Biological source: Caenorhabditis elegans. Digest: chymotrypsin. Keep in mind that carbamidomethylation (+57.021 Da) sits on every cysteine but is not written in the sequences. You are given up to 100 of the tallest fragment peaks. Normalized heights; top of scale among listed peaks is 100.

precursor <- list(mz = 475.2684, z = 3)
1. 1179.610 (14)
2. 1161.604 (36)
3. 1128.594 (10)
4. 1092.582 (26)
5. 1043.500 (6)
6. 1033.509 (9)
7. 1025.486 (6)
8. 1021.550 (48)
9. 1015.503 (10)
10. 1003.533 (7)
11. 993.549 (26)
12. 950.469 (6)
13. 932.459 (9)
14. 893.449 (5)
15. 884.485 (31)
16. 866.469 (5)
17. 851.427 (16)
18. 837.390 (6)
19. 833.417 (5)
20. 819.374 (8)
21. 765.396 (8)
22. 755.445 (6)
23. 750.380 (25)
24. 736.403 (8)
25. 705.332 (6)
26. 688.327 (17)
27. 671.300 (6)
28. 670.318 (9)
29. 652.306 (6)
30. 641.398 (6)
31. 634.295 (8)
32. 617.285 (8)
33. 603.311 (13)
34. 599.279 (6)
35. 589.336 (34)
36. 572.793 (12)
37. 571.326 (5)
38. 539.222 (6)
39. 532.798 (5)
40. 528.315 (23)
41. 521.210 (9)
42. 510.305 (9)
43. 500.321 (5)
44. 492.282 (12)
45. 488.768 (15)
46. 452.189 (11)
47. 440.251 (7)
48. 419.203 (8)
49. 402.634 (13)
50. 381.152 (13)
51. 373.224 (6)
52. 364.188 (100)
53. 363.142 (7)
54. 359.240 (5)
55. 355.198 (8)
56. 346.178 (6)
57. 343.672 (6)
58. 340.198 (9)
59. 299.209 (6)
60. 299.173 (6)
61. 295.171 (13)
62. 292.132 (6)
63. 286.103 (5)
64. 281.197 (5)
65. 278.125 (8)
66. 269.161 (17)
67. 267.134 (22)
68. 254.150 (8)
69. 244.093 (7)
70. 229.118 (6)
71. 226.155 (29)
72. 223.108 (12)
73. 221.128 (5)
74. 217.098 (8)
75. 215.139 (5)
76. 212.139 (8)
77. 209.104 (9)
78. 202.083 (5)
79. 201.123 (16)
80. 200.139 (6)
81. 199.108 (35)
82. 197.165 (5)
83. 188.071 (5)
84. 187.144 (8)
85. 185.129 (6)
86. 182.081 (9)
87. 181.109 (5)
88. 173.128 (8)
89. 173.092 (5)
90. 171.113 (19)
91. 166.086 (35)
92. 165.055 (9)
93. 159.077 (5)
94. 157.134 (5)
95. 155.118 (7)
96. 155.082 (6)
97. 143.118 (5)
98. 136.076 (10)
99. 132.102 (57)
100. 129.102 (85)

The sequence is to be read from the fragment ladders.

The precursor ion (m/z 475.2684, charge 3+) has a neutral mass of 1422.783 Da.

b ladder, read from the N-terminal end, beginning with a proton (1.007):
b? 528.315: +527.308 = an unresolved gap
b? 641.398: +113.083 = L/I
b? 755.445: +114.047 = N
b? 884.485: +129.040 = E
b? 1021.550: +137.065 = H
b? 1092.582: +71.032 = A
b? 1179.610: +87.028 = S
What is left from the last b ion to MH+ less water: 226.17 = perhaps L/I + L/I

Sequence with mass gaps: [gap 527.308]LNEHAS[gap 226.17]. L = Leu or Ile.

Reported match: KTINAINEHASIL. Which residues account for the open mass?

527.308 = KTINA (calculated 527.307)
226.17 = IL (calculated 226.168)
Its calculated mass is 1422.783 Da, and the precursor gives 1422.783.

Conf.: near certain
What each peak is:
- 132.102: y1
- 528.315: b5
- 641.398: b6
- 755.445: b7
- 884.485: b8
- 1021.550: b9
- 1092.582: b10
- 1179.610: b11
- 765.396: y7-H2O
- 212.139: b2-H2O
- 440.251: b4-NH3
- 510.305: b5-H2O
- 866.469: b8-H2O
- 1003.533: b9-H2O
- 1161.604: b11-H2O
- 500.321: a5
- 993.549: a9
- 299.173: int INA
- 363.142: int NEH-H2O
- 381.152: int NEH
- 452.189: int NEHA